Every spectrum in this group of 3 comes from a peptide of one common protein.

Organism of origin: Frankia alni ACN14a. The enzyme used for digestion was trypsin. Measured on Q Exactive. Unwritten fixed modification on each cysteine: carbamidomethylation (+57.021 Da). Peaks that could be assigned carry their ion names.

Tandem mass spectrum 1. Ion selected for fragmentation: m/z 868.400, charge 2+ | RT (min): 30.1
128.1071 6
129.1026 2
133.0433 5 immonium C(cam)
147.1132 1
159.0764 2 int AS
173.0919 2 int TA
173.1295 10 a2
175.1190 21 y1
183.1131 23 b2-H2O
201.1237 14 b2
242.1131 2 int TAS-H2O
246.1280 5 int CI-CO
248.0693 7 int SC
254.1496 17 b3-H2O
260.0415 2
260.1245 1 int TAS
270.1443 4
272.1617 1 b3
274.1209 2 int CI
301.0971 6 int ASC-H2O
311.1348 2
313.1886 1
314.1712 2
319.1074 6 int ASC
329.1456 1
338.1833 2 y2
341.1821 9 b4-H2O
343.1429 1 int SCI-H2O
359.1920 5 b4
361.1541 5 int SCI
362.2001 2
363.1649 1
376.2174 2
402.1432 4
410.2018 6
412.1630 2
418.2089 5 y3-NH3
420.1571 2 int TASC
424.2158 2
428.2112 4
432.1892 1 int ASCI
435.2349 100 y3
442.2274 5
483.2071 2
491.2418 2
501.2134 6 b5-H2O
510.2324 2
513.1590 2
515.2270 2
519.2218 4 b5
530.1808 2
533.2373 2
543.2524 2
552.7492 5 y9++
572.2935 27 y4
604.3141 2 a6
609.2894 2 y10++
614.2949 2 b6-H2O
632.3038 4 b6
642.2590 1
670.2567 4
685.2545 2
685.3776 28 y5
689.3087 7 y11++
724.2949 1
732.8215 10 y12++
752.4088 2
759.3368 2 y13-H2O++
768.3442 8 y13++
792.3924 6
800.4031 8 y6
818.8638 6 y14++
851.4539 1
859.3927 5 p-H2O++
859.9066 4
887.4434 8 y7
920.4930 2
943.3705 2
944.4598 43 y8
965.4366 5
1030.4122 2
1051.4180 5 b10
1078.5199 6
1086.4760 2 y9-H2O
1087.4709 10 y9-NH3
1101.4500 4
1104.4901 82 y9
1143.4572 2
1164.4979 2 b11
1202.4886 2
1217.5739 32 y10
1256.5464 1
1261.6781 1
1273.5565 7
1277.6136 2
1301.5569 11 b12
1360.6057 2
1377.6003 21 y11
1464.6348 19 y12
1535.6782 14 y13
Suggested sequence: VTASCICGSDLHPYR
Match confidence: high

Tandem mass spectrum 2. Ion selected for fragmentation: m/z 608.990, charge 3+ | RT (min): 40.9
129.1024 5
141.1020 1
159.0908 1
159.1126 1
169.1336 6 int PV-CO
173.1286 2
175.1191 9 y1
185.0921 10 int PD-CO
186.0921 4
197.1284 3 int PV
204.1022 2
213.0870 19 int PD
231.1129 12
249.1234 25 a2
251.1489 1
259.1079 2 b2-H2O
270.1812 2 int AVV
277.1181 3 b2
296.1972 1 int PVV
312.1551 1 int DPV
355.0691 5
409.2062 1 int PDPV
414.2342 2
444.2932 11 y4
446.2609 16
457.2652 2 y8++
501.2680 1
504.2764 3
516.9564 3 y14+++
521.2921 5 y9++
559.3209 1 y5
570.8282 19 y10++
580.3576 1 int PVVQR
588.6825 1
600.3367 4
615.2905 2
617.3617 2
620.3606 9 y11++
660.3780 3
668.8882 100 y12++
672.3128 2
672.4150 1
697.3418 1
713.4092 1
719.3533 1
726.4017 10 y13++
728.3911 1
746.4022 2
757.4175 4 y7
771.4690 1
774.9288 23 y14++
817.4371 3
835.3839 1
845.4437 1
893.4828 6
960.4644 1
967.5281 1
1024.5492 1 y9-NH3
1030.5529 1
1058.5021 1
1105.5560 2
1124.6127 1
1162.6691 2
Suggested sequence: EFPDPVVQRPTDAVVR
Match confidence: high

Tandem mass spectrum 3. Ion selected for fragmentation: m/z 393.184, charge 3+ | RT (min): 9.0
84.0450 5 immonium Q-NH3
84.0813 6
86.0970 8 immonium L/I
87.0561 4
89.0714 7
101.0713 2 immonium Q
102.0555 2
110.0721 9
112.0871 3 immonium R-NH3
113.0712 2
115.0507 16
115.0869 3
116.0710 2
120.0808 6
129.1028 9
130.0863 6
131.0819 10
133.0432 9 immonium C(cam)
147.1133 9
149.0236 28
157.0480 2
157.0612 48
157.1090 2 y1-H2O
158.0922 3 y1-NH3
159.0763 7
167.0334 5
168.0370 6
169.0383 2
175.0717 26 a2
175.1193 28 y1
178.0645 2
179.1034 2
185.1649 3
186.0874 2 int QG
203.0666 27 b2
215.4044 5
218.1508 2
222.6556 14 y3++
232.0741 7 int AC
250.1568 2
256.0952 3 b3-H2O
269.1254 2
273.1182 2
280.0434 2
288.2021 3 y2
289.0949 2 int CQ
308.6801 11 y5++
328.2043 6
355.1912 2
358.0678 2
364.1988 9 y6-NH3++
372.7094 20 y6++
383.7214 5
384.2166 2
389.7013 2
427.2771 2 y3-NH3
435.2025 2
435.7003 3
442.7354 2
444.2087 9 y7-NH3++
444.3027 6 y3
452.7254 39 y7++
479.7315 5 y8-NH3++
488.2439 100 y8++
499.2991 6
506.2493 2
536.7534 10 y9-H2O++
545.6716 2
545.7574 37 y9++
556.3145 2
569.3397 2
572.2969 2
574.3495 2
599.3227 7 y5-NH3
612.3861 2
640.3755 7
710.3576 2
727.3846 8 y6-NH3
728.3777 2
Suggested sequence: SDACQGDRIR
Match confidence: high

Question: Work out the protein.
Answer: Zn-containing alcohol dehydrogenase (FRAAL4829, Q0RGB8).

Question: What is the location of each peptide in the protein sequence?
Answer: EFPDPVVQRPTDAVVR (16-31), VTASCICGSDLHPYR (32-46), SDACQGDRIR (119-128).

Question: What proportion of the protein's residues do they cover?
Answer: The sequence coverage is 41 of 346 residues, equal to 12%.